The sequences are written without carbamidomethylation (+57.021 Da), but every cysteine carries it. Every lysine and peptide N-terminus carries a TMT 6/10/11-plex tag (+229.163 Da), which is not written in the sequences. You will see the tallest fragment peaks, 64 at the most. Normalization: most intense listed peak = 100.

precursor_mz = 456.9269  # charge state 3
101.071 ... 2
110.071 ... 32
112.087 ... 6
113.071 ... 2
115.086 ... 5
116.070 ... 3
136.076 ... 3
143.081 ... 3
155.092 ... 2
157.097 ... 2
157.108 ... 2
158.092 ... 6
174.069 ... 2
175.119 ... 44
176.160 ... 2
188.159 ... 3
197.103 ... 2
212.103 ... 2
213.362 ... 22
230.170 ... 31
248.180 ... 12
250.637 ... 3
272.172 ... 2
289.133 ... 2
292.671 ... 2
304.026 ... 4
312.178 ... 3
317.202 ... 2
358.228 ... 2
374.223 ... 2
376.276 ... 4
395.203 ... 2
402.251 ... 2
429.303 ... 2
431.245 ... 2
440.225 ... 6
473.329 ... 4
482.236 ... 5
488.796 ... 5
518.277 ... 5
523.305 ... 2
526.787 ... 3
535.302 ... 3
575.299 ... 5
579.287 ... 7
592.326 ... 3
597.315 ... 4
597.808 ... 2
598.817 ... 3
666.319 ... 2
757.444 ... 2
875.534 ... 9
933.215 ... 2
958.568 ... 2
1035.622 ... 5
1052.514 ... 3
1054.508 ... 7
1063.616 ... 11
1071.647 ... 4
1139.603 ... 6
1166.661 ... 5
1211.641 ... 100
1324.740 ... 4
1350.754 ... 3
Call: SGSGKTSMR
Chance of being right: 0.99
Modified residues: only the fixed ones | Monoisotopic mass: 1367.7597 Da | Error: -0.6 ppm | Explained intensity: 31% | Backbone bonds with an ion: 7 of 8 | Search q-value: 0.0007 | Neutral mass: 1367.759 Da | Residues whose order the peaks leave open: S3-G4
Ions assigned: 175.119 y1 | 526.787 y8(2+) | 317.202 b1 | 374.223 b2 | 518.277 b4 | 875.534 b5 | 488.796 b6(2+) | 1063.616 b7 | 157.108 y1-H2O | 158.092 y1-NH3 | 289.133 y2-NH3 | 958.568 b6-H2O | 523.305 b7-H2O(2+) | 1035.622 a7 | 112.087 imm(R-NH3) | 230.170 cleaved tag

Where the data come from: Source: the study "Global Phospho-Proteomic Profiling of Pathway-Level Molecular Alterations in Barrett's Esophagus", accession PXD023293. The specimen is from Homo sapiens. Cleavage enzyme: trypsin. The mass spectrometer was Q Exactive HF-X. Where isotope peaks gave a fragment's charge, it was converted to its singly charged m/z.